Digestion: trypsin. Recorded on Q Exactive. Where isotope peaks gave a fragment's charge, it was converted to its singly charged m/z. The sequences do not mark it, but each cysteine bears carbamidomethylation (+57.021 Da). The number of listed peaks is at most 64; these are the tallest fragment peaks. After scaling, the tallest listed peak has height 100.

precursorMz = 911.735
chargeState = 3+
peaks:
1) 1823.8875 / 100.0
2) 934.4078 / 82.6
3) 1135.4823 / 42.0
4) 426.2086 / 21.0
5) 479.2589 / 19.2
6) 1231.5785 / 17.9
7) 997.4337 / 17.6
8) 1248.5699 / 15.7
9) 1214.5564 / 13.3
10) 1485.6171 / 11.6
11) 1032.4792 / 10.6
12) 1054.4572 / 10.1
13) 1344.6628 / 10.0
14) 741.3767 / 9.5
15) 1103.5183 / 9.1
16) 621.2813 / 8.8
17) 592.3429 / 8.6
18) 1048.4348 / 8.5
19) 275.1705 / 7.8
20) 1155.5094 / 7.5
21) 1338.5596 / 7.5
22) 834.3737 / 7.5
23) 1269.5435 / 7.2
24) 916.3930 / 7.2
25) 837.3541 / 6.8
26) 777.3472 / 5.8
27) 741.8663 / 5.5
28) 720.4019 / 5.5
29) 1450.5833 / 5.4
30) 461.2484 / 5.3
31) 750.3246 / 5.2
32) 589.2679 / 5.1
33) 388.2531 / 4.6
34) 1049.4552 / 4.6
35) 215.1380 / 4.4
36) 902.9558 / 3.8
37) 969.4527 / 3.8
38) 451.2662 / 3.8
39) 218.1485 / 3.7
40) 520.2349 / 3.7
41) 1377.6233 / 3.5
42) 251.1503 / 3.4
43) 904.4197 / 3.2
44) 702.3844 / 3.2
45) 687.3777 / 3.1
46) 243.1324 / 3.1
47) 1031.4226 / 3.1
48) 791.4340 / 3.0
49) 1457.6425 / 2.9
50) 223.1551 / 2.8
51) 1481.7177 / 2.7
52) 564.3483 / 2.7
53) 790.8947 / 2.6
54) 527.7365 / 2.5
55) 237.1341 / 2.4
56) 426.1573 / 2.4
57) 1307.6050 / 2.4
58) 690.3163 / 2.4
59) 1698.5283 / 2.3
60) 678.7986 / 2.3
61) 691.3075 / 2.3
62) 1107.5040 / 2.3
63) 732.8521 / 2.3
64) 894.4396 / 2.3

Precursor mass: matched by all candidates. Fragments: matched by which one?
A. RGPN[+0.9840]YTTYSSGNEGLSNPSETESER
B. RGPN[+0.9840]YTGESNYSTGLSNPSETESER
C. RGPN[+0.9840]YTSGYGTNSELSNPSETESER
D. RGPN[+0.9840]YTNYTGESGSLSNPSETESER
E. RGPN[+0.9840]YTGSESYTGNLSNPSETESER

Candidate C. For the b and y ions, the match counts are 13 for A, 13 for B, 21 for C, 13 for D and 14 for E.

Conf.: fairly high, 95%
Assigned peaks: 215.1380: int. EL-CO; 243.1324: int. EL; 426.2086: b4; 520.2349: y4; 527.7365: b10^2; 589.2679: b5; 621.2813: y5; 678.7986: b13^2; 690.3163: b6; 750.3246: y6; 777.3472: b7; 834.3737: b8; 837.3541: y7; 916.3930: y8-H2O; 934.4078: y8; 997.4337: b9; 1031.4226: y9-NH3; 1048.4348: y9; 1054.4572: b10; 1135.4823: y10; 1155.5094: b11; 1248.5699: y11; 1269.5435: b12; 1338.5596: b13-H2O; 1377.6233: y12; 1485.6171: b14